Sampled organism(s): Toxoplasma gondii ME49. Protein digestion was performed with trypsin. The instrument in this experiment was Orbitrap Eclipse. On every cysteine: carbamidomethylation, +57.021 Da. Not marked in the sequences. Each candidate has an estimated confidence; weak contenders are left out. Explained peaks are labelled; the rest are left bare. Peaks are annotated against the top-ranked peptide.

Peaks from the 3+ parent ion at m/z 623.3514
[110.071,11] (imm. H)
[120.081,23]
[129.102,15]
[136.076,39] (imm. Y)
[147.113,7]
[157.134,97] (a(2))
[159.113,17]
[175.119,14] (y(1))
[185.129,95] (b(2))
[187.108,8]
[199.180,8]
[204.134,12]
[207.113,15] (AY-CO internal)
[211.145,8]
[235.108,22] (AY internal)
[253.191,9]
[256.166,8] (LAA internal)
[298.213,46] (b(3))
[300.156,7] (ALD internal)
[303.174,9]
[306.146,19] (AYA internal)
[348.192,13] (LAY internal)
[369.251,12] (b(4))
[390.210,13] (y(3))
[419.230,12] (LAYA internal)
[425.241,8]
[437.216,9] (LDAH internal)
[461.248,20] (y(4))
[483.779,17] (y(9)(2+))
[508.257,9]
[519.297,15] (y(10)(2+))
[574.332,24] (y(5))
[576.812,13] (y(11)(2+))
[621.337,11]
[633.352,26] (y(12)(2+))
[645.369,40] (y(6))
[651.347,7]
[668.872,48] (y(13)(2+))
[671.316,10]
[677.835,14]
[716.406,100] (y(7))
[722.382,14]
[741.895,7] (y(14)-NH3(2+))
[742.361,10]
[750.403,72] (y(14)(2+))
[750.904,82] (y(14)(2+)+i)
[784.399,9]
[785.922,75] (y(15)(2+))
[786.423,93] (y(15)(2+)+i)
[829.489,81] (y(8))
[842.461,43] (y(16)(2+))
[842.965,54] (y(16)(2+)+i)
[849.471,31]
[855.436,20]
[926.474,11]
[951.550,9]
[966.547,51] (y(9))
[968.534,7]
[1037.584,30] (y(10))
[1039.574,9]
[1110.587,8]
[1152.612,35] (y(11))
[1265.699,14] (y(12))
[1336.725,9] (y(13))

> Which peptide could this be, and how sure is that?
ALLAYALDAHLAALASQR, probability 99%

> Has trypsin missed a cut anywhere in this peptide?
None present.

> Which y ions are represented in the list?
y1, y3, y4, y5, y6, y7, y8, y9, y10, y11, y12, y13, y14, y15 and y16.

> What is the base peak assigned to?
That peak, m/z 716.406, is y(7): the last 7 residues (AALASQR), charge 1+.